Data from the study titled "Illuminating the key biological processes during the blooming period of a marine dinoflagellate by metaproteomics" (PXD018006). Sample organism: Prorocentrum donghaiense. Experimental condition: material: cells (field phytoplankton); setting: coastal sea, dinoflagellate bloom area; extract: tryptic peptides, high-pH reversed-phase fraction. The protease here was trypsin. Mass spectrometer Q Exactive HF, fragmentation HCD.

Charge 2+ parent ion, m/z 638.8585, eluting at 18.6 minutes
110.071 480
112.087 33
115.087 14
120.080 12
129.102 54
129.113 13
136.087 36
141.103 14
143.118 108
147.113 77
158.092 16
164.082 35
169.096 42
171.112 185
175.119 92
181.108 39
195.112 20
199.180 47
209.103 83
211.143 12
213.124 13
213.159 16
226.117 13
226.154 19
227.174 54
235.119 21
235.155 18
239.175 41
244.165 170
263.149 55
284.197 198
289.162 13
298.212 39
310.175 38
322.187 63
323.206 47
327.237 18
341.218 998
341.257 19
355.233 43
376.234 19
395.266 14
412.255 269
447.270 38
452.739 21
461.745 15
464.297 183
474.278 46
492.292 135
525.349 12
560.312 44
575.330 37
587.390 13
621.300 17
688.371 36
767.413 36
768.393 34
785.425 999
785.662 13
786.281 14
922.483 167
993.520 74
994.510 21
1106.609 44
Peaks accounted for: 175.12 y1 | 289.16 y3 | 560.31 y6 | 688.37 y7 | 785.43 y8 | 922.48 y9 | 461.75 y9^2+ | 993.52 y10 | 1106.61 y11 | 171.11 b2 | 284.20 b3 | 355.23 b4 | 492.29 b5 | 158.09 y1-NH3 | 767.41 y8-H2O | 768.39 y8-NH3 | 452.74 y9-H2O^2+ | 474.28 b5-H2O | 143.12 a2 | 327.24 a4 | 464.30 a5 | 181.11 internal-AH-CO | 209.10 internal-AH | 213.16 internal-VL | 226.12 internal-PQ | 235.12 internal-HP | 322.19 internal-LAH | 110.07 imm. H | 112.09 imm. R-NH3 | 129.11 imm. R
Match: AVLAHPQGTIGGR (99%)
PTMs: none | Formula: C55H93N19O16 | Calculated monoisotopic mass: 1275.7048 Da | Mass error: -1.8 ppm | Intensity explained: 58% | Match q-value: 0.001 | Neutral mass: 1275.702 Da